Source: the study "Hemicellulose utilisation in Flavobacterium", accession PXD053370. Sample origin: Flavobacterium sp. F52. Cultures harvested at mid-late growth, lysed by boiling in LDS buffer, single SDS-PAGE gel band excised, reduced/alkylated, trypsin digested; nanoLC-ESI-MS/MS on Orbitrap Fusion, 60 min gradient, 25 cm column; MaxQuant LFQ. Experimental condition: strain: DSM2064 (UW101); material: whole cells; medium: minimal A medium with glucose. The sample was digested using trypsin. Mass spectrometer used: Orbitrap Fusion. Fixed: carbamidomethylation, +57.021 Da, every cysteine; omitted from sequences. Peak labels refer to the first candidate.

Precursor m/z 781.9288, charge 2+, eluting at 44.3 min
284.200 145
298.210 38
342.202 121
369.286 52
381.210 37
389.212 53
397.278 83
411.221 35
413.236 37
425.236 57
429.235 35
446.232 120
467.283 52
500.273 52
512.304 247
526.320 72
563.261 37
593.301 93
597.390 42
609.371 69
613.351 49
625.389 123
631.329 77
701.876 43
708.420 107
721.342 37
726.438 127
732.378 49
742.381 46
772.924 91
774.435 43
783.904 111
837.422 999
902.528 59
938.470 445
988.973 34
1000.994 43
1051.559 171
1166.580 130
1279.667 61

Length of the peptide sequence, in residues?
15 residues in total.

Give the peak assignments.
y4 at 389.21; y5 +G at 446.23; y6 +F at 593.30; y8 +PF at 837.42; y9 +T at 938.47; y10 +L at 1051.56; y11 +D at 1166.58; y12 +L at 1279.67; b3 +VAI at 284.20; b4 +L at 397.28; b5 +D at 512.30; b6 +L at 625.39; b7 +T at 726.44; y12-H2O²⁺ at 631.33; b7-H2O at 708.42; a4 at 369.29; precursor-H2O²⁺ at 772.92; internal AIL at 298.21; internal ILD at 342.20; internal AILD at 413.24; internal PFFGGG at 563.26

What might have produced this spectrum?
VAILDLTPFFGGGQK
Match probability: 0.99

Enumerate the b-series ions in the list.
b3, b4, b5, b6 and b7.